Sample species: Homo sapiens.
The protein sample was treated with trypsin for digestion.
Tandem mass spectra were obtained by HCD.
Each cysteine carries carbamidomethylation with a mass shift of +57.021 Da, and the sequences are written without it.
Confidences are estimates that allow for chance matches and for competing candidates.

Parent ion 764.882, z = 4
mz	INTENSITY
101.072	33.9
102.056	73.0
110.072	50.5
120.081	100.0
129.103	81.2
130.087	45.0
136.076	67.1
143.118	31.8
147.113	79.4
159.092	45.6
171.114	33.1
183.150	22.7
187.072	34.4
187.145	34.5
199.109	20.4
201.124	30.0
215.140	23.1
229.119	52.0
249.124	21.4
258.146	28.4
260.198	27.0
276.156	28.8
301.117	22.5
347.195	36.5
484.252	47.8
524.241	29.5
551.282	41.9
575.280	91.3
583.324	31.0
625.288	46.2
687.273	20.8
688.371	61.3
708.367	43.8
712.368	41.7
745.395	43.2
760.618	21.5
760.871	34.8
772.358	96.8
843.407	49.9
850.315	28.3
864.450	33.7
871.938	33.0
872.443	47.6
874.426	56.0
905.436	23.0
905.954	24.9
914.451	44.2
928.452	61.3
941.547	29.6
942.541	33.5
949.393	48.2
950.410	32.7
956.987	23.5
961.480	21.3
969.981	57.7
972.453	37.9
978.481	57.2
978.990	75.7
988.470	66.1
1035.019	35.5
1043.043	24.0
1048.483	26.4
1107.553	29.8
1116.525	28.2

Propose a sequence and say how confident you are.
RSTTELGENLQELRDLTQEMEVHAEK (confidence 99%)

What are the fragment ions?
147.113: y1, 276.156: y2, 347.195: y3, 484.252: y4, 583.324: y5, 712.368: y6, 843.407: y7, 972.453: y8, 914.451: y15²⁺, 978.481: y16²⁺, 1035.019: y17²⁺, 575.280: b5, 688.371: b6, 745.395: b7, 874.426: b8, 988.470: b9, 551.282: b10²⁺, 871.938: b15²⁺, 978.990: b17²⁺, 1043.043: b18²⁺, 1107.553: b19²⁺, 129.103: y1-H2O, 130.087: y1-NH3, 258.146: y2-H2O, 905.436: y15-H2O²⁺, 969.981: b17-H2O²⁺, 760.618: precursor-NH3⁴⁺, 143.118: internal-LG-CO, 171.114: internal-LG, 187.072: internal-GE, 187.145: internal-LT-CO, 201.124: internal-DL-CO, 215.140: internal-LT, 229.119: internal-DL, 301.117: internal-GEN, 101.072: Q immonium, 102.056: E immonium, 110.072: H immonium, 760.871: precursor-NH3⁴⁺ 13C, 872.443: b15²⁺ 13C

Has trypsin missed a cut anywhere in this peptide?
Total missed: 2 (after R1 and R14).

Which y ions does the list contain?
y1, y2, y3, y4, y5, y6, y7, y8, y15, y16 and y17.